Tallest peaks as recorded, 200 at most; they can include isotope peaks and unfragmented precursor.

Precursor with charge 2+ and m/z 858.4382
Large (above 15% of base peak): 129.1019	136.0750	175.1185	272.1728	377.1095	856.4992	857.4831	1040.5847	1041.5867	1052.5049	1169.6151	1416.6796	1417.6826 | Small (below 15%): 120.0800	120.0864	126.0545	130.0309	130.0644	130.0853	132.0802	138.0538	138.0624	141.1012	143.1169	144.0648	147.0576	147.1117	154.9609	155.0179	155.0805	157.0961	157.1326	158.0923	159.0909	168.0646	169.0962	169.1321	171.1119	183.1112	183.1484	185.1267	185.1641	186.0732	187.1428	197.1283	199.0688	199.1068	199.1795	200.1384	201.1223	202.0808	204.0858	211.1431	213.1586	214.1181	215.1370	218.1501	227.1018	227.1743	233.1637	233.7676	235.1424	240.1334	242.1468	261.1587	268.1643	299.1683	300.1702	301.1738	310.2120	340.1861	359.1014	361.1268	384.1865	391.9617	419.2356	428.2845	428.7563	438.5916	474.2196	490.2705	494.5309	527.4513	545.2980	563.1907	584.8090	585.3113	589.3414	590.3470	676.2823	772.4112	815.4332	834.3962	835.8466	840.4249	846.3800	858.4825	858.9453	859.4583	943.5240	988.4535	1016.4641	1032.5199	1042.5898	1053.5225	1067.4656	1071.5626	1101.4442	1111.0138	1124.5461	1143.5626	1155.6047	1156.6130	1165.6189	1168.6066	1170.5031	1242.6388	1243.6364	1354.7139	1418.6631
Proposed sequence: IWC(pam)SDPSPGIVAFPR, probability 90%
Modified residues: propionamide on C3
Precursor error: +6.8 ppm
Backbone bonds with an ion: 11 of 14
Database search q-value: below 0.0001
Source protein: BDNF/NT-3 growth factors receptor (NTRK2, Q16620)
Species: Homo sapiens
Order not fixed by the main ion series: I1-W2, P8-I10
Identified fragments:
120.0800	immonium F
158.0923	y1-NH3
159.0909	immonium W
175.1185	y1
268.1643	internal PGI
272.1728	y2
300.1702	b2
301.1738	b2 M+1
359.1014	internal C(pam)SD-H2O
377.1095	internal C(pam)SD
419.2356	y3
428.7563	y8^2
474.2196	b3
490.2705	y4
563.1907	internal WC(pam)SD
589.3414	y5
590.3470	y5 M+1
676.2823	b5
856.4992	y8
943.5240	y9
1040.5847	y10
1041.5867	y10 M+1
1042.5898	y10 M+2
1155.6047	y11
1242.6388	y12
1243.6364	y12 M+1
1416.6796	y13
1417.6826	y13 M+1

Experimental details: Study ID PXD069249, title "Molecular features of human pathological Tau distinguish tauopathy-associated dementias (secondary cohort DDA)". Sample species: Homo sapiens. Recorded for this sample: material: brain tissue, Brodmann area 39; extract: sarkosyl-insoluble fraction; clinical group: corticobasal degeneration. Cleavage enzyme: trypsin. MS/MS on Q Exactive HF, fragmentation by HCD.